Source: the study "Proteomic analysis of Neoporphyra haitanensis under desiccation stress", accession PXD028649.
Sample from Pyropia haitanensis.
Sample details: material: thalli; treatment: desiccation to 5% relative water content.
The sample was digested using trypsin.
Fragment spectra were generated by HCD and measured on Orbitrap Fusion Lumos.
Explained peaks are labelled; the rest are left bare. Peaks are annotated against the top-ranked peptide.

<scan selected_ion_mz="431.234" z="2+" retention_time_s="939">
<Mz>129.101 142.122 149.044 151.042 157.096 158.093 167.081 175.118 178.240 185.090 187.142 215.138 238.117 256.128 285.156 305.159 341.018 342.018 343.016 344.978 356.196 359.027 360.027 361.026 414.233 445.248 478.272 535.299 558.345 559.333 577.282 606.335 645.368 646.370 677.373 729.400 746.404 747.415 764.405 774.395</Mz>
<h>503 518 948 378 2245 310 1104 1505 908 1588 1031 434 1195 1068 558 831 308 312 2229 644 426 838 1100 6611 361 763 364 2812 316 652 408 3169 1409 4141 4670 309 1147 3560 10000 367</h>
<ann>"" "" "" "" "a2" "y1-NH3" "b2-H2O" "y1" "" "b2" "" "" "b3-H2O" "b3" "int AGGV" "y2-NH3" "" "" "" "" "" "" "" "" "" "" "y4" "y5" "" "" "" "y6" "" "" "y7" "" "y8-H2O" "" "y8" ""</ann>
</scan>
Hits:
1. PSAAGGVFR, very high, 99%
Calculated mass: 860.4505 Da
Share of listed intensity explained: 52%
Protein: Uncharacterized protein (I4F81_000496, A0ACC3BIZ8)
Position in protein: 236-244
Order not shown by the fragments: G6-F8